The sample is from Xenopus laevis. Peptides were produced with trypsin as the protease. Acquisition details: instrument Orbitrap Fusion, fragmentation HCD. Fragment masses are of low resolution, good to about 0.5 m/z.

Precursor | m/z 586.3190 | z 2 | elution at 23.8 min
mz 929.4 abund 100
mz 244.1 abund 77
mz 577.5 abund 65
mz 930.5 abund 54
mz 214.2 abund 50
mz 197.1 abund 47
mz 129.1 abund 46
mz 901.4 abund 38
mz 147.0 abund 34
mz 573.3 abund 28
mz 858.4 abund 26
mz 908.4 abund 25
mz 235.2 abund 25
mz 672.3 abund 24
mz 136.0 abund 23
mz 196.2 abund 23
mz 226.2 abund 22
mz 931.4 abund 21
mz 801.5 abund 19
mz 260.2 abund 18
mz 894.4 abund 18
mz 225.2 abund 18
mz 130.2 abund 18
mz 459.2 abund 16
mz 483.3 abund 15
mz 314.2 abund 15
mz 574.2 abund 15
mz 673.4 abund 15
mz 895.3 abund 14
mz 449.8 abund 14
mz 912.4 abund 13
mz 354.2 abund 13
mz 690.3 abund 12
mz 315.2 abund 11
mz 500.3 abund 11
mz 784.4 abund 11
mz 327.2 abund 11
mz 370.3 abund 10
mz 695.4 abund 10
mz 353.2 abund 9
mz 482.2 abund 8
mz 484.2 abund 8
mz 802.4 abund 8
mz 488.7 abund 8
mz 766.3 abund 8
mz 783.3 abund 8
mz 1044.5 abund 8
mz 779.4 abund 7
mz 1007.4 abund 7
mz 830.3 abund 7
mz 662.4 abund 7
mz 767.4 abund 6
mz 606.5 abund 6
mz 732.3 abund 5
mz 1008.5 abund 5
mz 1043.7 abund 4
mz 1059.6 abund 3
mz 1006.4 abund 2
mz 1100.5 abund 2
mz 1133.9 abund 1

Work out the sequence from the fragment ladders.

The precursor ion (m/z 586.3190, charge 2+) has a neutral mass of 1170.623 Da.

y ions, from the C-terminus, starting at water plus a proton (19.018):
y1 147.0: +128.0 = K/Q
y2 260.2: +113.2 = L/I
y4 459.2: +199.0 = a gap that may be A + K/Q (this step gives no order)
y5 573.3: +114.1 = N
y6 672.3: +99.0 = V
y7 801.5: +129.2 = E
y8 930.5: +129.0 = E
y9 1043.7: +113.2 = L/I
Gap from the last y ion to MH+: 127.9 = K/Q

b series, read from the N-terminus, beginning at a proton (1.007):
b(n) 500.3: +499.3 = residues left unassigned
b(n) 784.4: +284.1 = a gap that may be F + H, or H + M(+15.99), or K/Q + R (this step gives no order)
b(n) 912.4: +128.0 = K/Q
Between the last b ion and the whole peptide (MH+ - H2O): 241.2 = a gap that may be K/Q + L/I (this step gives no order)

The complement of y 459.2 lies 71.0 from b 784.4: A

With a calculated mass of 1170.624 Da, QIEEVNAQLK is the matched peptide. The mass differences alone cannot distinguish L from I or K from Q.

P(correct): 99%
Fragment matches: y1 +K = 147.0; y2 +L = 260.2; y4 +AQ = 459.2; y5 +N = 573.3; y6 +V = 672.3; y7 +E = 801.5; y8 +E = 930.5; y9 +I = 1043.7; b4 = 500.3; b7 +VNA = 784.4; b8 +Q = 912.4; y1-H2O = 129.1; y3-H2O = 370.3; y7-H2O = 783.3; b2-NH3 = 225.2; b3-H2O = 353.2; b3-NH3 = 354.2; b4-H2O = 482.2; b4-NH3 = 483.3; b6-H2O = 695.4; b7-H2O = 766.3; b8-H2O = 894.4; b9-H2O = 1007.4; a2 = 214.2; parent-H2O++ = 577.5; y7 isotope = 802.4; y8 isotope = 931.4